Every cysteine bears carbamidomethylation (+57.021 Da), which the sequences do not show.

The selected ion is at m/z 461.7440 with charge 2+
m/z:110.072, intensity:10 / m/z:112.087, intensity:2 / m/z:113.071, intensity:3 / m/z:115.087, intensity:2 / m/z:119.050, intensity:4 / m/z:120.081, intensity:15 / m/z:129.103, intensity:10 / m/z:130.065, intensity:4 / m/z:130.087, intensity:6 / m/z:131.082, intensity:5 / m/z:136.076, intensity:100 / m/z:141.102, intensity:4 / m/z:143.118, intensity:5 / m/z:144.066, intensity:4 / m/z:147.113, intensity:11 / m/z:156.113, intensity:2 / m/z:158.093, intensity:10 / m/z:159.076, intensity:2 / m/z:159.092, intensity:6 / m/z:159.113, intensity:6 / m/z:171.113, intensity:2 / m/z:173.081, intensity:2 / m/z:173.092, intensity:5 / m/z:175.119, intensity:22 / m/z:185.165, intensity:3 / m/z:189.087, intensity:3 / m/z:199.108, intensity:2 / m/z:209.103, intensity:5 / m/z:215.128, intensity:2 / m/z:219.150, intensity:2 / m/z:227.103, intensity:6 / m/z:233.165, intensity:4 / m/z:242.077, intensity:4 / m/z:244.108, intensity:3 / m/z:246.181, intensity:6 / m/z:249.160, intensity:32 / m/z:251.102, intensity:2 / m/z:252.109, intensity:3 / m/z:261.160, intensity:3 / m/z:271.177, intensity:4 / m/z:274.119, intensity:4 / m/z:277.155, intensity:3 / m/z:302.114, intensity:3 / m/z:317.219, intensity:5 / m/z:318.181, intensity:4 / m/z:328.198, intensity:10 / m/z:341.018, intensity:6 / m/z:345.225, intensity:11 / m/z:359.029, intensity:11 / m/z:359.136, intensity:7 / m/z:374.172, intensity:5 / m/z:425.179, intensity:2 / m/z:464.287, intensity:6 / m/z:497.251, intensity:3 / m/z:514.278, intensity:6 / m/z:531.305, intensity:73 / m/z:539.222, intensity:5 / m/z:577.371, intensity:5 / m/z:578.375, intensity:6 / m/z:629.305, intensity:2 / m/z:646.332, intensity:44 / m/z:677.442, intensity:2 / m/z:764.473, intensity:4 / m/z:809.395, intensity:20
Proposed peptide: LYDWGLR (99%)
PTMs: none | Elemental formula: C44H63N11O11 | Monoisotopic mass: 921.4709 Da | Precursor mass error: +2.8 ppm | Protein's organism: Mus musculus | Observed mass: 921.473 Da
Fragment ions: [(175.119, "y1"), (345.225, "y3"), (531.305, "y4"), (646.332, "y5"), (809.395, "y6"), (277.155, "b2"), (158.093, "y1-NH3"), (271.177, "y2-NH3"), (328.198, "y3-NH3"), (514.278, "y4-NH3"), (629.305, "y5-NH3"), (374.172, "b3-H2O"), (249.160, "a2"), (143.118, "int(GL-CO)"), (171.113, "int(GL)"), (244.108, "int(WG)"), (274.119, "int(DW-CO)"), (302.114, "int(DW)"), (359.136, "int(DWG)"), (112.087, "imm. R-NH3"), (136.076, "imm. Y"), (159.092, "imm. W")]

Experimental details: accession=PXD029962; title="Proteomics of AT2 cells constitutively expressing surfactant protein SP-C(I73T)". The specimen is from Mus musculus. Experimental condition: strain: C57BL/6J; material: isolated lung alveolar type 2 cells; genotype: Sftpc I73T knock-in (I73T/CreERT). Proteins were subjected to digestion with trypsin. The measurements used Q Exactive HF as the mass spectrometer and HCD for fragmentation.